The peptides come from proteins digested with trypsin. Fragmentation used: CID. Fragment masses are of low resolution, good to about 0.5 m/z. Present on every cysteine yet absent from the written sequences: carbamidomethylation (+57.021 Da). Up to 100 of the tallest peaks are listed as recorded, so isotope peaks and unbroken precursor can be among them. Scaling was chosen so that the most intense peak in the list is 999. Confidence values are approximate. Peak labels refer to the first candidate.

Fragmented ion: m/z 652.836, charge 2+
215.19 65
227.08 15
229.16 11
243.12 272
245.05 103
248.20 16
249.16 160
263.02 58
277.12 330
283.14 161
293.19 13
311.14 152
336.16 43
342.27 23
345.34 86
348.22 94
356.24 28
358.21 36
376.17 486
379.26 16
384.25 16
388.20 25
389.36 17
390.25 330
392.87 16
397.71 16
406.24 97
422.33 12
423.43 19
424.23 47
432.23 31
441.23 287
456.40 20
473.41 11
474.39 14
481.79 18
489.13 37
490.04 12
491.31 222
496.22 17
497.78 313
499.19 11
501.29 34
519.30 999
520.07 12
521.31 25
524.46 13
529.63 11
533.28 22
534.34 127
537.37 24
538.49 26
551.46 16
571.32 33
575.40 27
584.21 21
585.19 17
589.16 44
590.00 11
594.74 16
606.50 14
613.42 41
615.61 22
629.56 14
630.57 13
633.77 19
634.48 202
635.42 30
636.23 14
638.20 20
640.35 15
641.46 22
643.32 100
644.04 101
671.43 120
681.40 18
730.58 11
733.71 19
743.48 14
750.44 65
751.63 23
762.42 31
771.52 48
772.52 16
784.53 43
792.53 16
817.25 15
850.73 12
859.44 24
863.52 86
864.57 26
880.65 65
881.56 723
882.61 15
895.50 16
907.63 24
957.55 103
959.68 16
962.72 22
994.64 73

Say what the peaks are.
348.22 (y2); 534.34 (y4); 671.43 (y5); 784.53 (y6); 881.56 (y7); 441.23 (y7^2+); 994.64 (y8); 497.78 (y8^2+); 311.14 (b2); 424.23 (b3); 521.31 (b4); 634.48 (b5); 771.52 (b6); 957.55 (b8); 863.52 (y7-H2O); 406.24 (b3-H2O); 283.14 (a2); 644.04 (prec-H2O^2+); 635.42 (b5 13C); 772.52 (b6 13C); 882.61 (y7 13C)

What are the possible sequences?
YFLPIHGEYR(+10.01)
Match confidence: 0.99

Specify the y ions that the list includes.
y2, y4, y5, y6, y7 and y8.

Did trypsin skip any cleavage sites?
No missed cleavages.

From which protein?
Ribonuclease J 1 (rnj1, Q99V09), residues 385 to 394.

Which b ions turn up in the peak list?
b2, b3, b4, b5, b6 and b8.